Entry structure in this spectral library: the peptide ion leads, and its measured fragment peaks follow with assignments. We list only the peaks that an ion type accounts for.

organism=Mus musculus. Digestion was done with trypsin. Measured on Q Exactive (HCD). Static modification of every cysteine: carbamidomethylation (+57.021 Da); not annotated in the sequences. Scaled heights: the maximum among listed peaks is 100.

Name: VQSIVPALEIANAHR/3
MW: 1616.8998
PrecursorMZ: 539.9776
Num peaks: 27
141.102 7 int(PA-CO)
157.134 7 int(AL-CO)
169.098 30 int(PA)
173.129 60 int(SI-CO)
175.120 40 y(1)
183.113 15 int(SI-H2O)
185.129 10 int(AL)
200.140 11 a(2)
201.124 100 int(SI)
211.109 28 b(2)-NH3
215.139 13 int(LE-CO)
228.135 44 b(2)
243.135 26 int(LE)
276.135 31 y(5)-NH3^2
282.181 11 int(PAL)
297.157 10 b(3)-H2O
312.178 16 y(2)
411.224 26 b(4)-NH3
497.261 30 y(4)
546.302 80 y(10)^2
568.296 69 y(5)
595.842 12 y(11)^2
681.378 61 y(6)
810.422 70 y(7)
923.510 36 y(8)
994.534 11 y(9)
1091.590 100 y(10)
Confidence: almost certain